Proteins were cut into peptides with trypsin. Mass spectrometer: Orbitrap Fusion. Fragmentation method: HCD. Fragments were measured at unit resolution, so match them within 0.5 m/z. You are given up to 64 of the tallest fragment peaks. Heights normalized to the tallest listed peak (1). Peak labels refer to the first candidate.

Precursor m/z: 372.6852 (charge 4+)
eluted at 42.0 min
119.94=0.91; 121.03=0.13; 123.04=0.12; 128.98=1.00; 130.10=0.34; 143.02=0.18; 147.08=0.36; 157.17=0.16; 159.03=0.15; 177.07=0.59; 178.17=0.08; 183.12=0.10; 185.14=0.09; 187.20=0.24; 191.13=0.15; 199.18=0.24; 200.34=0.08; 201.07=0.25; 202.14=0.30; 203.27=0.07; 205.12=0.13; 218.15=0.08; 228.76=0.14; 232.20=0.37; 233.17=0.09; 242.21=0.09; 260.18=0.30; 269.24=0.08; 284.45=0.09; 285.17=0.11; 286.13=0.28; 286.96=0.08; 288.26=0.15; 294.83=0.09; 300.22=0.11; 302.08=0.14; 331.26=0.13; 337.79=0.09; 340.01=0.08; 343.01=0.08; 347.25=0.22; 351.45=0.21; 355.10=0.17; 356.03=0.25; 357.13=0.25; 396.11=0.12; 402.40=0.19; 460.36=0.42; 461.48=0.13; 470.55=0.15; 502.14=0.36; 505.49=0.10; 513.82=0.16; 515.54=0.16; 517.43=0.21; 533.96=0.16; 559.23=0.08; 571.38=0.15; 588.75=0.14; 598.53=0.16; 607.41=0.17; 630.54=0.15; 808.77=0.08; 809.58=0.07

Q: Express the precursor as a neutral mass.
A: Subtract 1.00728 from the m/z and multiply the result by 4: 1486.712 Da.

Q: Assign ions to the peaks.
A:
imm(F): 119.94
b2: 128.98
y1: 147.08
y5²⁺: 340.01
b4: 347.25
b9-H2O²⁺: 460.36
y7²⁺: 470.55
y8²⁺: 513.82
b10²⁺: 533.96
y9²⁺: 571.38

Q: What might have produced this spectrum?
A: AGFADSMEKEFKK
Certainty: 0.98
Close rivals: -

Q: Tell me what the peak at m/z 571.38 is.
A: At m/z 571.38 the ion is y9²⁺, which denotes the last 9 residues (DSMEKEFKK), charge 2+.

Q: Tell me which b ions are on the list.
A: b2, b4 and b10.